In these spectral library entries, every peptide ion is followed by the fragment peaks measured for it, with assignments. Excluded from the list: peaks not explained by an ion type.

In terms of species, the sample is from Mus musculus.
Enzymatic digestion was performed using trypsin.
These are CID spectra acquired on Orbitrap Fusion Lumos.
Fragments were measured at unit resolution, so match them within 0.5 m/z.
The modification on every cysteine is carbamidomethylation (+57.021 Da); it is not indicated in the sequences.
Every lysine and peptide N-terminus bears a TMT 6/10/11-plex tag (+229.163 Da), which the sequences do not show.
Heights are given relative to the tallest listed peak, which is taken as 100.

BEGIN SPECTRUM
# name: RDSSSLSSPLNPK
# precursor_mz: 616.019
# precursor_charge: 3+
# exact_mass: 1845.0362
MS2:
1) m/z 237.31, Int. 6 (y2^2)
2) m/z 376.20, Int. 18 (y1)
3) m/z 399.41, Int. 19 (y5^2)
4) m/z 473.29, Int. 100 (y2 or a2)
5) m/z 481.97, Int. 10 (b7^2)
6) m/z 501.23, Int. 8 (b2)
7) m/z 525.53, Int. 38 (b8^2)
8) m/z 542.89, Int. 8 (y8^2)
9) m/z 569.32, Int. 5 (y3-18)
10) m/z 587.34, Int. 33 (y3)
11) m/z 588.35, Int. 49 (b3)
12) m/z 589.17, Int. 6 (b3+i)
13) m/z 630.66, Int. 36 (b10^2)
14) m/z 673.24, Int. 7 (y11^2)
15) m/z 687.33, Int. 33 (b11^2)
16) m/z 700.41, Int. 10 (y4)
17) m/z 701.42, Int. 6 (y4+i)
18) m/z 797.42, Int. 16 (y5)
19) m/z 1031.47, Int. 7 (b8-18)
20) m/z 1049.47, Int. 11 (b8)
END SPECTRUM
How sure: secure, 99%

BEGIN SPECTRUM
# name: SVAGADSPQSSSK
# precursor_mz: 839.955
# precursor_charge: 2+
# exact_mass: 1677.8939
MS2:
1) m/z 289.15, Int. 2 (a1)
2) m/z 317.15, Int. 9 (b1)
3) m/z 376.19, Int. 5 (y1)
4) m/z 388.21, Int. 5 (a2)
5) m/z 416.27, Int. 13 (b2)
6) m/z 459.24, Int. 4 (a3)
7) m/z 463.26, Int. 7 (y2)
8) m/z 487.24, Int. 15 (b3)
9) m/z 544.28, Int. 9 (b4)
10) m/z 550.35, Int. 8 (y3)
11) m/z 587.33, Int. 4 (a5)
12) m/z 615.36, Int. 11 (b5)
13) m/z 632.36, Int. 2 (y11^2)
14) m/z 637.35, Int. 11 (y4)
15) m/z 730.37, Int. 99 (b6)
16) m/z 731.31, Int. 13 (b6+i)
17) m/z 748.36, Int. 3 (y5-17)
18) m/z 765.39, Int. 4 (y5)
19) m/z 799.44, Int. 4 (b7-18)
20) m/z 817.38, Int. 22 (b7)
21) m/z 818.43, Int. 3 (b7+i)
22) m/z 830.98, Int. 15 (prec-18^2)
23) m/z 862.40, Int. 26 (y6)
24) m/z 863.31, Int. 5 (y6+i)
25) m/z 931.45, Int. 5 (y7-18)
26) m/z 949.48, Int. 100 (y7)
27) m/z 950.49, Int. 14 (y7+i)
28) m/z 1042.48, Int. 5 (b9)
29) m/z 1043.44, Int. 2 (b9+i)
30) m/z 1064.53, Int. 18 (y8)
31) m/z 1065.51, Int. 4 (y8+i)
32) m/z 1129.48, Int. 3 (b10)
33) m/z 1135.50, Int. 7 (y9)
34) m/z 1192.55, Int. 25 (y10)
35) m/z 1193.54, Int. 7 (y10+i)
36) m/z 1198.55, Int. 3 (b11-18)
37) m/z 1216.62, Int. 3 (b11)
38) m/z 1263.55, Int. 24 (y11)
39) m/z 1264.57, Int. 7 (y11+i)
40) m/z 1285.54, Int. 2 (b12-18)
41) m/z 1303.55, Int. 3 (b12)
42) m/z 1362.68, Int. 9 (y12)
END SPECTRUM
How sure: secure, 99%

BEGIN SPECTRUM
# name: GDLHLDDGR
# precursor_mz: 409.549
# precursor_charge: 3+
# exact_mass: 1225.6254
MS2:
1) m/z 232.10, Int. 49 (y2)
2) m/z 326.71, Int. 60 (b4^2)
3) m/z 347.14, Int. 16 (y3)
4) m/z 356.75, Int. 36 (y6^2)
5) m/z 383.25, Int. 17 (b5^2)
6) m/z 402.16, Int. 100 (b2)
7) m/z 440.89, Int. 15 (b6^2)
8) m/z 462.16, Int. 35 (y4)
9) m/z 463.27, Int. 7 (y4+i)
10) m/z 498.37, Int. 64 (b7^2)
11) m/z 515.27, Int. 35 (b3)
12) m/z 575.21, Int. 75 (y5)
13) m/z 576.20, Int. 14 (y5+i)
14) m/z 652.36, Int. 6 (b4)
END SPECTRUM
How sure: secure, 99%

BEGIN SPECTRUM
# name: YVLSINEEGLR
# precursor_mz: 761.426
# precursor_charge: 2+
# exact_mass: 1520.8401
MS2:
1) m/z 345.13, Int. 47 (y3)
2) m/z 365.17, Int. 24 (a1)
3) m/z 393.24, Int. 60 (b1)
4) m/z 474.33, Int. 51 (y4)
5) m/z 492.29, Int. 68 (b2)
6) m/z 605.44, Int. 60 (b3)
7) m/z 674.33, Int. 29 (b4-18)
8) m/z 692.39, Int. 41 (b4)
9) m/z 717.39, Int. 42 (y6)
10) m/z 752.53, Int. 100 (prec-18^2)
11) m/z 787.48, Int. 33 (b5-18)
12) m/z 805.43, Int. 28 (b5)
13) m/z 830.42, Int. 21 (y7)
14) m/z 917.46, Int. 78 (y8)
15) m/z 918.59, Int. 29 (y8+i)
16) m/z 919.55, Int. 32 (b6)
17) m/z 920.49, Int. 24 (b6+i)
18) m/z 1030.49, Int. 99 (y9)
19) m/z 1048.56, Int. 69 (b7)
20) m/z 1129.59, Int. 96 (y10)
21) m/z 1177.60, Int. 63 (b8)
22) m/z 1234.53, Int. 29 (b9)
23) m/z 1347.68, Int. 30 (b10)
END SPECTRUM
How sure: secure, 99%

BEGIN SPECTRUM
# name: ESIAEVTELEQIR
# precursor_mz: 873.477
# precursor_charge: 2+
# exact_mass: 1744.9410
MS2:
1) m/z 359.11, Int. 31 (b1)
2) m/z 416.16, Int. 22 (y3)
3) m/z 446.21, Int. 28 (b2)
4) m/z 531.36, Int. 16 (a3)
5) m/z 559.23, Int. 43 (b3)
6) m/z 630.33, Int. 33 (b4)
7) m/z 658.33, Int. 50 (y5)
8) m/z 759.39, Int. 60 (b5)
9) m/z 787.37, Int. 17 (y6)
10) m/z 840.47, Int. 18 (b6-18)
11) m/z 858.46, Int. 50 (b6)
12) m/z 864.43, Int. 37 (prec-18^2)
13) m/z 888.46, Int. 19 (y7)
14) m/z 931.40, Int. 17 (a7)
15) m/z 987.46, Int. 34 (y8)
16) m/z 1070.50, Int. 21 (b8-18)
17) m/z 1088.49, Int. 46 (b8)
18) m/z 1116.51, Int. 45 (y9)
19) m/z 1187.54, Int. 100 (y10)
20) m/z 1188.61, Int. 25 (y10+i)
21) m/z 1201.54, Int. 30 (b9)
22) m/z 1300.77, Int. 23 (y11)
23) m/z 1330.65, Int. 36 (b10)
24) m/z 1387.68, Int. 64 (y12)
25) m/z 1388.69, Int. 21 (y12+i)
26) m/z 1458.67, Int. 19 (b11)
27) m/z 1571.70, Int. 23 (b12)
END SPECTRUM
How sure: secure, 99%

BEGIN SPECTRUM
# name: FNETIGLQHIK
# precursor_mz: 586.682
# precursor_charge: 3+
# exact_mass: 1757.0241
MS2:
1) m/z 359.27, Int. 7 (y1-17)
2) m/z 376.28, Int. 100 (y1)
3) m/z 408.80, Int. 19 (b5-18^2)
4) m/z 434.37, Int. 7 (y5^2)
5) m/z 446.36, Int. 11 (b6^2)
6) m/z 462.69, Int. 13 (y6^2)
7) m/z 489.34, Int. 82 (y2)
8) m/z 490.33, Int. 14 (y2+i)
9) m/z 620.28, Int. 7 (b3)
10) m/z 626.43, Int. 68 (y3)
11) m/z 627.40, Int. 18 (y3+i)
12) m/z 635.29, Int. 40 (b9^2)
13) m/z 692.05, Int. 45 (b10^2)
14) m/z 721.31, Int. 16 (b4)
15) m/z 737.42, Int. 7 (y4-17)
16) m/z 754.45, Int. 11 (y4)
17) m/z 816.45, Int. 7 (b5-18)
18) m/z 834.43, Int. 17 (b5)
19) m/z 835.41, Int. 7 (b5+i)
20) m/z 891.43, Int. 35 (b6)
21) m/z 892.39, Int. 13 (b6+i)
22) m/z 1004.55, Int. 18 (b7)
23) m/z 1005.53, Int. 10 (b7+i)
24) m/z 1132.57, Int. 30 (b8)
25) m/z 1133.54, Int. 19 (b8+i)
END SPECTRUM
How sure: secure, 99%